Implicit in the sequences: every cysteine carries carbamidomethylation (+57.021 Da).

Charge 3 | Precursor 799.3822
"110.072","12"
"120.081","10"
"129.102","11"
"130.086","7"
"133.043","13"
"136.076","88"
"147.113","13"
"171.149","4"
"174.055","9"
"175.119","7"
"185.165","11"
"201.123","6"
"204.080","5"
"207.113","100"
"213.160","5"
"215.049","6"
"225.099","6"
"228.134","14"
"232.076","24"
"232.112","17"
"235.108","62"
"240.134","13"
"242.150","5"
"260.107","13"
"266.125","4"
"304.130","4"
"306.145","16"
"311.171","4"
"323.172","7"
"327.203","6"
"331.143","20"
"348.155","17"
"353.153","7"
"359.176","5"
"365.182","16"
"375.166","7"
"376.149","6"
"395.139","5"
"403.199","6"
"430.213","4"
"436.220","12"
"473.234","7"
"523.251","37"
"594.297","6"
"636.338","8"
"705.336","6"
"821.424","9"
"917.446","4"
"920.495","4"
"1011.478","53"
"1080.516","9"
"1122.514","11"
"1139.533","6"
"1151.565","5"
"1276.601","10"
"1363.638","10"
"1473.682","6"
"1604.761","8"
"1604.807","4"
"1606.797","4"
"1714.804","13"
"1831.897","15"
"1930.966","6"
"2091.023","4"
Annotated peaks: 147.113 y1 +K, 365.182 y2 +W(+31.99), 436.220 y3 +A, 523.251 y4 +S, 636.338 y5 +I, 1011.478 y8 +PDY, 1139.533 y9 +Q, 1276.601 y10 +H, 1363.638 y11 +S, 1604.761 y13 +LQ, 1831.897 y15 +VQ, 1930.966 y16 +V, 235.108 b2 +AY, 306.145 b3 +A, 129.102 y1-H2O, 130.086 y1-NH3, 348.155 y2-NH3, 1122.514 y9-NH3, 1473.682 y12-H2O, 1714.804 y14-H2O, 207.113 a2, 201.123 internal IS, 204.080 internal AC-CO, 225.099 internal SH, 228.134 internal VQ, 232.076 internal AC, 232.112 internal CV-CO, 242.150 internal QL, 260.107 internal CV, 266.125 internal HQ, 327.203 internal VVQ, 331.143 internal ACV, 359.176 internal CVV, 376.149 internal PDY, 395.139 internal YAC, 430.213 internal ACVV, 110.072 imm. H, 133.043 imm. C(cam), 136.076 imm. Y
Peptide call: AYACVVQLQSHQPDYISAW(+31.99)K
ID confidence: 0.90
Modifications: dioxidation on W19
Molecular formula: C107H158N28O33S
Error: -0.8 ppm
Share of listed intensity explained: 81%
Bond coverage: 14 of 19

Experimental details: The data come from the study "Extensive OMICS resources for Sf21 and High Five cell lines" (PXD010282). The study's record names Spodoptera frugiperda and Trichoplusia ni. The sample: strain: Sf21; material: cells; extract: tryptic peptides, high pH reversed-phase prefractionated; method: MaxQuant Andromeda peak list, HCD FTMS. Protein digestion was performed with trypsin. These are deconvoluted peaks, so an ion of higher charge, the precursor included, can appear at its 1+ m/z.